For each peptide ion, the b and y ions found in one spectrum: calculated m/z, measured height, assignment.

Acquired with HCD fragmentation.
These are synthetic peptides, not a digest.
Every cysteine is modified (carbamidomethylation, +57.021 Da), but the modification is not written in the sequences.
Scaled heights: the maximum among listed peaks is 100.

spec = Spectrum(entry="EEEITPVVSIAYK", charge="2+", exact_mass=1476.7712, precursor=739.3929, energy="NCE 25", mz=np.array([147.113,259.092,310.176,381.213,388.135,438.763,489.287,494.297,501.219,581.329,602.267,680.398,779.466,876.519,977.567,1090.651,1219.693]), intensity=np.array([1,12,2,4,24,11,8,2,7,8,9,5,2,100,57,14,11]), ann=["y1","b2","y2","y3","b3","y8(2+)","y9(2+)","y4","b4","y5","b5","y6","y7","y8","y9","y10","y11"])

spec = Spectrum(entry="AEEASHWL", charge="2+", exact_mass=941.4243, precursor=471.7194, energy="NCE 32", mz=np.array([132.102,201.087,307.158,318.181,330.130,401.167,455.240,542.272,613.309,742.352,871.394]), intensity=np.array([8,100,3,16,10,2,34,30,39,52,7]), ann=["y1","b2","y5(2+)","y2","b3","b4","y3","y4","y5","y6","y7"])

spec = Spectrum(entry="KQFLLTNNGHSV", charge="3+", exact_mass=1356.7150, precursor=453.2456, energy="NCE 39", mz=np.array([118.086,205.118,257.161,342.177,399.199,404.229,513.242,517.313,627.284,630.397,728.332]), intensity=np.array([45,17,33,45,36,64,26,100,24,31,17]), ann=["y1","y2","b2","y3","y4","b3","y5","b4","y6","b5","y7"])

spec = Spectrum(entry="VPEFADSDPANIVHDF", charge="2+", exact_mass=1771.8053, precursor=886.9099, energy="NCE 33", mz=np.array([166.086,197.128,281.113,326.171,418.172,456.732,473.239,517.241,544.277,630.325,659.304,744.367,746.336,746.857,804.370,815.405,837.376,861.362,912.457,1027.484,1029.452,1114.516,1143.495,1229.543,1256.579,1300.580,1355.648,1447.649,1576.691]), intensity=np.array([1,33,3,38,100,2,12,22,7,6,7,4,2,1,2,2,11,16,40,4,3,8,6,10,6,12,2,11,5]), ann=["y1","b2","y2","b3","y3","y8(2+)","b4","y4","b5","y5","b6","y6","b7","b14(2+)","b15(2+)","y7","y15(2+)","b8","y8","y9","b10","y10","b11","y11","b12","y12","b13","y13","y14"])

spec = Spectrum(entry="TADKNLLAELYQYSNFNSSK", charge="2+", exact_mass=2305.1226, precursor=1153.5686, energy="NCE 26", mz=np.array([147.113,173.092,234.145,288.119,321.177,416.214,435.220,530.257,582.288,643.341,696.331,756.425,783.363,827.462,936.462,946.427,956.505,1010.013,1037.000,1067.526,1069.589,1074.485,1232.652,1237.548,1350.632,1360.711,1479.675,1523.774,1550.712,1610.806,1663.796,1724.849,1776.880,1871.917,1890.923]), intensity=np.array([3,5,11,12,28,25,37,39,23,80,27,80,62,51,4,67,37,33,3,18,46,56,26,93,59,20,64,16,100,4,48,3,17,3,18]), ann=["y1","b2","y2","b3","y3","b4","y4","b5","y5","b6","y6","b7","y7","b8","b16(2+)","y8","b9","y17(2+)","b18(2+)","y18(2+)","b10","y9","b11","y10","y11","b12","y12","b13","y13","b14","y14","b15","y15","b16","y16"])

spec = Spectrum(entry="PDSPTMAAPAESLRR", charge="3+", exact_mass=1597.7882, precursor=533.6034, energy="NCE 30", mz=np.array([175.119,213.087,266.172,300.119,414.738,450.257,485.775,531.336,551.295,601.819,650.346,693.862,751.375,828.469,899.506,970.543]), intensity=np.array([5,35,2,23,8,9,19,2,18,30,95,100,66,6,2,2]), ann=["y1","b2","y4(2+)","b3","y7(2+)","y8(2+)","y9(2+)","y4","y10(2+)","y11(2+)","y12(2+)","y13(2+)","y14(2+)","y7","y8","y9"])

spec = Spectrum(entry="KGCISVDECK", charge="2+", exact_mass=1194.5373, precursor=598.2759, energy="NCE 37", mz=np.array([147.113,186.124,273.639,307.143,346.154,436.186,459.238,546.270,551.213,645.339,650.281,737.313,760.366,850.398,889.408,1010.428,1049.439,1067.450]), intensity=np.array([34,12,1,100,18,24,13,11,41,16,18,54,33,17,14,10,4,36]), ann=["y1","b2","b5(2+)","y2","b3","y3","b4","b5","y4","b6","y5","y6","b7","y7","b8","y8","b9","y9"])

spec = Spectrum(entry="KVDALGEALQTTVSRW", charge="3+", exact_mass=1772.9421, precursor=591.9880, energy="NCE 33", mz=np.array([205.097,228.171,274.153,292.674,324.677,343.198,357.195,361.198,375.201,392.714,414.235,439.230,448.230,513.285,527.319,547.299,563.809,584.340,648.346,713.383,749.394,784.420,785.433,877.453,897.504,990.537,1025.563]), intensity=np.array([9,4,2,2,4,15,15,9,3,16,10,3,66,3,22,62,3,11,66,54,100,98,38,37,26,2,6]), ann=["y1","b2","y4(2+)","b6(2+)","y5(2+)","b3","b7(2+)","y2","y6(2+)","b8(2+)","b4","y7(2+)","y3","b10(2+)","b5","y4","b11(2+)","b6","y5","b7","y6","b8","b15(2+)","y7","b9","y8","b10"])

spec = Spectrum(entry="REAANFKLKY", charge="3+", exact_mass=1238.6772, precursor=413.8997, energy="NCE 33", mz=np.array([182.081,286.151,310.176,349.715,357.188,409.219,423.260,428.225,465.761,529.809,542.268,551.355,689.337,698.424,812.466,817.432,930.516]), intensity=np.array([48,33,38,7,100,1,21,85,27,7,92,28,38,17,2,26,7]), ann=["y1","b2","y2","y5(2+)","b3","b7(2+)","y3","b4","b8(2+)","b9(2+)","b5","y4","b6","y5","y6","b7","b8"])

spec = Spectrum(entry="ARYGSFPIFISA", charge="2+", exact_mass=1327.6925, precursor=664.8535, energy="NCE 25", mz=np.array([177.087,228.146,290.171,390.195,437.239,446.737,520.272,535.262,576.814,620.330,647.376,682.331,892.468,1039.536,1152.620]), intensity=np.array([33,1,11,18,5,17,65,1,25,18,7,18,69,100,37]), ann=["y2","b2","y3","b7(2+)","y4","b8(2+)","b9(2+)","b5","b10(2+)","b11(2+)","y6","b6","b8","b9","b10"])

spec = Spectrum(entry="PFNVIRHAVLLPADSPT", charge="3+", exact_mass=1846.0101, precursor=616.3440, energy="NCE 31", mz=np.array([120.066,217.118,304.150,468.264,517.798,574.340,587.267,630.882,679.409,714.927,727.425,772.441,801.952,815.957,864.484,935.521,1034.589,1147.673,1260.758]), intensity=np.array([3,100,8,12,37,64,2,43,4,4,1,20,2,14,2,2,7,10,24]), ann=["y1","y2","y3","b8(2+)","b9(2+)","b10(2+)","y6","b11(2+)","b12(2+)","b13(2+)","b6","b14(2+)","y15(2+)","b15(2+)","b7","b8","b9","b10","b11"])

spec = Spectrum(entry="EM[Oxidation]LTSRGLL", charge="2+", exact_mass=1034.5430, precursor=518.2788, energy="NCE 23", mz=np.array([132.102,245.186,277.085,302.207,380.240,390.169,396.189,452.731,453.758,458.309,545.341,646.388,734.350,759.472,791.372,904.456,906.508]), intensity=np.array([42,6,33,4,10,9,3,30,9,12,69,100,3,98,6,10,1]), ann=["y1","y2","b2","y3","y7(2+)","b3","b7(2+)","b8(2+)","y8(2+)","y4","y5","y6","b6","y7","b7","b8","y8"])

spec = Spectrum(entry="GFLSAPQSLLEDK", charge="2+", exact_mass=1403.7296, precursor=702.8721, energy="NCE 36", mz=np.array([147.113,205.097,262.140,318.181,391.182,405.213,465.251,476.250,500.769,504.266,617.350,704.383,832.441,929.494,1000.531,1087.563,1200.647]), intensity=np.array([8,78,27,18,15,8,33,3,2,35,15,36,8,100,18,32,5]), ann=["y1","b2","y2","b3","y3","b4","y8(2+)","b5","y9(2+)","y4","y5","y6","y7","y8","y9","y10","y11"])

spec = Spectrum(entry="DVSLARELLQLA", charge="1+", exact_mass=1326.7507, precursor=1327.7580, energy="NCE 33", mz=np.array([302.135,486.256,642.357,771.400,842.509,884.484,913.547,997.568,1113.663,1125.626,1212.731,1238.710]), intensity=np.array([6,7,17,12,5,5,9,10,6,8,100,16]), ann=["b3","b5","b6","b7","y7","b8","y8","b9","y10","b10","y11","b11"])